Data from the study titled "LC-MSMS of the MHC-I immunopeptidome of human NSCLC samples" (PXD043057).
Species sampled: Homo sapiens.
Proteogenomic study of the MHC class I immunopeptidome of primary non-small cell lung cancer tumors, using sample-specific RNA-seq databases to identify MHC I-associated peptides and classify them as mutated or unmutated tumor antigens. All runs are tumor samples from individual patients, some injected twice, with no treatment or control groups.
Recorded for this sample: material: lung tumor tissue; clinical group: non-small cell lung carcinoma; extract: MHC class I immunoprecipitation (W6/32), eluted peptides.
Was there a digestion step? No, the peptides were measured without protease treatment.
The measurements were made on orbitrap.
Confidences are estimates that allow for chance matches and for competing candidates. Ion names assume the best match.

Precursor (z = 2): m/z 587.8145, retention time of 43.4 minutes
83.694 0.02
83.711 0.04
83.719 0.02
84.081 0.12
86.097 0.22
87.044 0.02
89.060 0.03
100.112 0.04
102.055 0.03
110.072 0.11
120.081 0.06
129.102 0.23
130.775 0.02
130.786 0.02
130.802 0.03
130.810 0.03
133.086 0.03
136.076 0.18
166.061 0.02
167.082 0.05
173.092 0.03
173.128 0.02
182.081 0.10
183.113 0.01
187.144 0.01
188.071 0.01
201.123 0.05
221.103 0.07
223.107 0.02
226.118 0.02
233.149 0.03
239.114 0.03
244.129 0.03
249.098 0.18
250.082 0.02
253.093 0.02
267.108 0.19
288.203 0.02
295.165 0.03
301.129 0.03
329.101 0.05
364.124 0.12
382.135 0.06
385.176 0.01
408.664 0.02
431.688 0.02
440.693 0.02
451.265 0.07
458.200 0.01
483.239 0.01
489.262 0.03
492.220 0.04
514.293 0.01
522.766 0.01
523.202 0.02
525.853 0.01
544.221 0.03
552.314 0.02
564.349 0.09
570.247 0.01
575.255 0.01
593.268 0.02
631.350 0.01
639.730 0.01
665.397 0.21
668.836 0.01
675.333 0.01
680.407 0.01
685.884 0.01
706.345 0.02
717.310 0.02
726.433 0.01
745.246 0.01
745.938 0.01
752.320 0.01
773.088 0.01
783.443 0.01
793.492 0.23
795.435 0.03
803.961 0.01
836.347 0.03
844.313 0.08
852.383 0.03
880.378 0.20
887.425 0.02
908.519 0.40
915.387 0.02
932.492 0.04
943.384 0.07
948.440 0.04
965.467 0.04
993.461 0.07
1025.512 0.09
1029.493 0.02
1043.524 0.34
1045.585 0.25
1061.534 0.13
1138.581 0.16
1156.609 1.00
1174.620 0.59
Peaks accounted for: {"y_2": 288.203, "y_3": 451.265, "y_4": 564.349, "y_5": 665.397, "y_6": 793.492, "y_7": 908.519, "y_8": 1045.585, "b_2": 267.108, "b_3": 382.135, "b_7": 887.425, "b_8": 1043.524, "b_2-H2O": 249.098, "b_3-H2O": 364.124, "b_4-H2O": 492.220, "b_5-H2O": 593.268, "b_6-H2O": 706.345, "b_8-H2O": 1025.512, "a_1": 102.055, "a_2": 239.114, "p": 1174.620, "int(DK)": 244.129, "int(HD)": 253.093, "imm. K-NH3": 84.081, "imm. L/I": 86.097, "imm. H": 110.072, "imm. Y": 136.076}
Proposed peptides:
1. EHDKTLYRI [near certain]
Mods: none; Calculated monoisotopic mass: 1173.6142 Da; Precursor mass error: +0.2 ppm; Matched intensity: 50%; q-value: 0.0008; Taxon: Homo sapiens; Order taken from the database: none